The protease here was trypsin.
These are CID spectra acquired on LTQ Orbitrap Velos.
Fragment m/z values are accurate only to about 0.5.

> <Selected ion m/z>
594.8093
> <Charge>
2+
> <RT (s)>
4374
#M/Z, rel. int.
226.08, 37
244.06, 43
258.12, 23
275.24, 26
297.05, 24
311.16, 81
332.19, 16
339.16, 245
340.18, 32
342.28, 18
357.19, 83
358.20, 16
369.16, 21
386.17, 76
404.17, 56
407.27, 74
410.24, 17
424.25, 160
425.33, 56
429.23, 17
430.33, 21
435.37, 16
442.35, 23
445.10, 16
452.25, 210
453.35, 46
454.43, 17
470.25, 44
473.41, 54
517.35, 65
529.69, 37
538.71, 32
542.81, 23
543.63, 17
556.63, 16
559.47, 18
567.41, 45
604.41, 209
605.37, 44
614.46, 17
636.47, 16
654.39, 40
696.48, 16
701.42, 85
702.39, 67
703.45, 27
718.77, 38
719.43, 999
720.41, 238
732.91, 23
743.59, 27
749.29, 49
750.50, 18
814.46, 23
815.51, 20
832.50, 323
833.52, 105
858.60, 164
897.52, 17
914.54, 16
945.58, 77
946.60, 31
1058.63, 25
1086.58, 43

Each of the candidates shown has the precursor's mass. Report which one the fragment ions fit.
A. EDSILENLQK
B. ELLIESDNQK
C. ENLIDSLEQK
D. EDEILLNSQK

ENLIDSLEQK, labeled C. Series b and y, matched ions: 5 for A, 6 for B, 12 for C and 4 for D.

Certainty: firm
Interpreted peaks:
226.08 b2-18
244.06 b2
258.12 y2-17
275.24 y2
339.16 b3-18
357.19 b3
358.20 b3 13C
386.17 y3-18
404.17 y3
442.35 a4
452.25 b4-18
470.25 b4
473.41 y8(2+)
517.35 y4
567.41 b5-18
604.41 y5
605.37 y5 13C
654.39 b6-18
701.42 y6-18
719.43 y6
720.41 y6 13C
814.46 y7-18
832.50 y7
833.52 y7 13C
914.54 b8
945.58 y8
946.60 y8 13C